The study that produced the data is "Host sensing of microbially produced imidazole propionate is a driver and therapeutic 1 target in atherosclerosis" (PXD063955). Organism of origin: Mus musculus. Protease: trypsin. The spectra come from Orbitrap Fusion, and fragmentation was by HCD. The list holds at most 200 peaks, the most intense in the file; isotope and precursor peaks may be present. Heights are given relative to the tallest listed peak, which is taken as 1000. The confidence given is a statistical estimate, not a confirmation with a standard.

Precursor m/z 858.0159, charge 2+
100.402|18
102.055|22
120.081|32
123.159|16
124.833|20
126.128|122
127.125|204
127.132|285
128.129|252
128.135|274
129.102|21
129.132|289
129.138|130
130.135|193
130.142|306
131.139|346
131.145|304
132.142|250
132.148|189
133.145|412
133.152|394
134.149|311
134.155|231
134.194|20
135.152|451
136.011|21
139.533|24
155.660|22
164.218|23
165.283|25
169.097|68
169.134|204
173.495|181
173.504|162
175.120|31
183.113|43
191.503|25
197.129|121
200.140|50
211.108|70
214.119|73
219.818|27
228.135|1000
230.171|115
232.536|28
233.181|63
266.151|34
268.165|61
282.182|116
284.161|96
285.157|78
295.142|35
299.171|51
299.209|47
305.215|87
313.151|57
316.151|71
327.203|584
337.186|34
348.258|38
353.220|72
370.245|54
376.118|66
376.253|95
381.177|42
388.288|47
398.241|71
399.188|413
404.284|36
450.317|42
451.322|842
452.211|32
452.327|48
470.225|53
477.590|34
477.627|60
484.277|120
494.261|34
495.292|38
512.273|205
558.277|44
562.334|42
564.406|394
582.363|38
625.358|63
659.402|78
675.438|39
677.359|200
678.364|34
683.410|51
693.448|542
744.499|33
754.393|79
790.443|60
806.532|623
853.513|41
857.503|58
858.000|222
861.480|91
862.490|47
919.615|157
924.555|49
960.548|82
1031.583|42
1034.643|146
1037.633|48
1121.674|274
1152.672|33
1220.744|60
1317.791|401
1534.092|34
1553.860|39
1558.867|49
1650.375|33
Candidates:
1) LNVAPVSDIIEIK(+304.21) (prob. 99%)
Formula: C72[13C]7H136N16[15N]2O23
Precursor error: -1.7 ppm
Explained intensity: 78%
Bonds covered: 11 of 12
Neutral mass: 1714.017 Da
Stretches of unproven order: L1-N2
Peak labels:
y1: 451.322
y2: 564.406
y3: 693.448
y4: 806.532
y5: 919.615
y6: 1034.643
y7: 1121.674
y8: 1220.744
y9: 1317.791
y9++: 659.402
b2: 228.135
b3: 327.203
b4: 398.241
b5: 495.292
y3-H2O: 675.438
b2-NH3: 211.108
a2: 200.140
a3: 299.209
a4: 370.245
internal AP: 169.097
internal PV-CO: 169.134
internal PV: 197.129
internal NV: 214.119
internal PVS-H2O: 266.151
internal VAP: 268.165
internal PVS: 284.161
internal NVA: 285.157
internal SDI: 316.151
internal PVSD: 399.188
internal PVSDI: 512.273
internal PVSDII: 625.358
E immonium: 102.055
whole tag: 305.215
reporter: 126.128
reporter: 127.125
reporter: 127.132
reporter: 128.129
reporter: 128.135
reporter: 129.132
reporter: 129.138
reporter: 130.135
reporter: 130.142
reporter: 131.139
reporter: 131.145
reporter: 132.142
reporter: 132.148
reporter: 133.145
reporter: 133.152
reporter: 134.149
reporter: 134.155
reporter: 135.152
y1 isotope: 452.327